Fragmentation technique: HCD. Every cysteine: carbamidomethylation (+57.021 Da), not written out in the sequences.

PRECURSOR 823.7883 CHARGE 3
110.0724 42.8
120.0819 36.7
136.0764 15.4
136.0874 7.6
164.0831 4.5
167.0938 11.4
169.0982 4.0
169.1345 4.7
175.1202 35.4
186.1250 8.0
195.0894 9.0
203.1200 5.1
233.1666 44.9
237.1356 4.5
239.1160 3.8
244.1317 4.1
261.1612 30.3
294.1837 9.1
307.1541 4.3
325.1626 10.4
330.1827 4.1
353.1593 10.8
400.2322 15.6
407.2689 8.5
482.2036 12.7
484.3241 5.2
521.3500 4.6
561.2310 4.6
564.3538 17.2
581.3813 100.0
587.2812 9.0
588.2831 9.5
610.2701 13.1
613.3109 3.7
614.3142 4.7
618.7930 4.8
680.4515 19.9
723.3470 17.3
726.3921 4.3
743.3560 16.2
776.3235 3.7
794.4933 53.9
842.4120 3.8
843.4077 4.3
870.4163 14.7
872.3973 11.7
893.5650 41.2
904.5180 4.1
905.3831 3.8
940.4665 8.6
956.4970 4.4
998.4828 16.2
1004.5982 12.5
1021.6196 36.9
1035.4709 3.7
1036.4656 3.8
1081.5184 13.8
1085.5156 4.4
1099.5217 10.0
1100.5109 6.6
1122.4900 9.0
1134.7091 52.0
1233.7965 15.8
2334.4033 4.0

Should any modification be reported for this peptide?
No, none to report.

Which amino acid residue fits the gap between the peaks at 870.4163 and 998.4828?
The match is glutamine (Q): gap 128.0665, residue mass 128.0586.

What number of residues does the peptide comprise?
Length: 22 residues.

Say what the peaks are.
581.3813 -> y(5) | 794.4933 -> y(7) | 1134.7091 -> y(10) | 233.1666 -> internal-LF-CO | 110.0724 -> Imm-H | 893.5650 -> y(8) | 1021.6196 -> y(9) | 120.0819 -> Imm-F | 175.1202 -> y(1) | 261.1612 -> internal-LF | 680.4515 -> y(6) | 723.3470 -> b(7) | 564.3538 -> y(5)-NH3 | 998.4828 -> b(9) | 870.4163 -> b(8) | 1081.5184 -> b(10)-H2O | 610.2701 -> b(6) | 482.2036 -> b(5) | 1004.5982 -> y(9)-NH3 | 167.0938 -> internal-GH-CO | 353.1593 -> b(4) | 325.1626 -> a(4) | 1099.5217 -> b(10) | 294.1837 -> internal-VPP | 195.0894 -> internal-GH | 407.2689 -> internal-PPVI | 484.3241 -> y(4) | 618.7930 -> b(11)²⁺ | 237.1356 -> internal-HV | 239.1160 -> internal-TH

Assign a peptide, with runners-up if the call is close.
{"ASGHEQLFQTHVLQVNVPPVIR": "99%"}

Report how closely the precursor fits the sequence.
The error is +5.8 ppm relative to the theoretical m/z of 823.7836.

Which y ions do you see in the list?
y1, y4, y5, y6, y7, y8, y9 and y10.

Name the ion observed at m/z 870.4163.
m/z 870.4163 is due to b(8), that is, the first 8 residues (ASGHEQLF), charge 1+.

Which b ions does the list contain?
b4, b5, b6, b7, b8, b9, b10 and b11.